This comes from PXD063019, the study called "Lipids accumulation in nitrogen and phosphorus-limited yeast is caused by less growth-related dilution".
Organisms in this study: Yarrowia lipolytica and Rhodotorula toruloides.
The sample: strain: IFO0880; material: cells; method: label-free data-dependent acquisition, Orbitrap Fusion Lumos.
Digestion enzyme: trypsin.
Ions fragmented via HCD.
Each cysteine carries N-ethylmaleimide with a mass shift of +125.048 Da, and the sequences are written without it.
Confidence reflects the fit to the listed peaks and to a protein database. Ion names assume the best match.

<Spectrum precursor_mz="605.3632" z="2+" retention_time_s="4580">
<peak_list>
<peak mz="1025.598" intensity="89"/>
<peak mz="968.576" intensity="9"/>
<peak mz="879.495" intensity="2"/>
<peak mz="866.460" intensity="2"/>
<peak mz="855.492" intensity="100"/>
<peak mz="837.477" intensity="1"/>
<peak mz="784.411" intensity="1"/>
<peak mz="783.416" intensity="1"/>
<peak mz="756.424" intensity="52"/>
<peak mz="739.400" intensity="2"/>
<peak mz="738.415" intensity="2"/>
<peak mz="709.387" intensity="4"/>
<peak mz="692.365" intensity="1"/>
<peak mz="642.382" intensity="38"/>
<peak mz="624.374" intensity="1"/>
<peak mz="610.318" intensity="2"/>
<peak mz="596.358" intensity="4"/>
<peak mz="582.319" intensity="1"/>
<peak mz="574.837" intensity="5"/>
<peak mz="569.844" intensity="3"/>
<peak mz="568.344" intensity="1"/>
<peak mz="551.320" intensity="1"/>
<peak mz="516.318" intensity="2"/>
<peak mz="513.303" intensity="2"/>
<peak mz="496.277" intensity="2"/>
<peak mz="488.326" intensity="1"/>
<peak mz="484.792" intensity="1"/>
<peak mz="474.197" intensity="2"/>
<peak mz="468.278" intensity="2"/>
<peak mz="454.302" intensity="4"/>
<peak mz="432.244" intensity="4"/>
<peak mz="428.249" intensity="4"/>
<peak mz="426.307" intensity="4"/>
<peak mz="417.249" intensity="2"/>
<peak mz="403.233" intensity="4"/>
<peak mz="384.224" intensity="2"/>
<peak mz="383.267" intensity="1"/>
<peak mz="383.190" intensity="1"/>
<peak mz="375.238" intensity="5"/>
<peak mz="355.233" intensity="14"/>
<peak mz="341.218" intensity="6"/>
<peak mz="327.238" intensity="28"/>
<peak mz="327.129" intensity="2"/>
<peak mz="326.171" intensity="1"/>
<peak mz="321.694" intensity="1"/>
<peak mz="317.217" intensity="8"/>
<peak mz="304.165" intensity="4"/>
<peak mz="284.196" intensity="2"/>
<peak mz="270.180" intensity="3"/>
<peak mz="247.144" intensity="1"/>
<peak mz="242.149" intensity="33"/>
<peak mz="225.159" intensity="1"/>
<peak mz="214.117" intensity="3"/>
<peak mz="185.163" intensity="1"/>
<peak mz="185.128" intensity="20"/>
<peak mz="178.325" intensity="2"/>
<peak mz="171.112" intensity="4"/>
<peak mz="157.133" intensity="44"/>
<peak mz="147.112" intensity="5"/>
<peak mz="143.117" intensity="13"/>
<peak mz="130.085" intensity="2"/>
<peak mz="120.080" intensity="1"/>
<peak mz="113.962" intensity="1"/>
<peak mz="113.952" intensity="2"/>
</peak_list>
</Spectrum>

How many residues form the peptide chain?
Its length is 12 residues.

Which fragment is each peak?
147.11	y1
317.22	y3
432.24	y4
642.38	y6
321.69	y6 2+
756.42	y7
855.49	y8
428.25	y8 2+
968.58	y9
484.79	y9 2+
1025.60	y10
513.30	y10 2+
569.84	y11 2+
185.13	b2
242.15	b3
355.23	b4
454.30	b5
568.34	b6
130.09	y1-NH3
624.37	y6-H2O
738.42	y7-H2O
739.40	y7-NH3
837.48	y8-H2O
551.32	b6-NH3
157.13	a2
327.24	a4
426.31	a5
596.36	precursor-H2O 2+
143.12	internal LG-CO
171.11	internal LG
214.12	internal VN
270.18	internal GIV
284.20	internal LGI
326.17	internal PLD
383.19	internal PLDG
383.27	internal LGIV
384.22	internal GIVN
496.28	internal PLDGI

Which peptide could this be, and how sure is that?
ALGIVNPLDGIK
ID confidence: 0.99

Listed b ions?
b2, b3, b4, b5 and b6.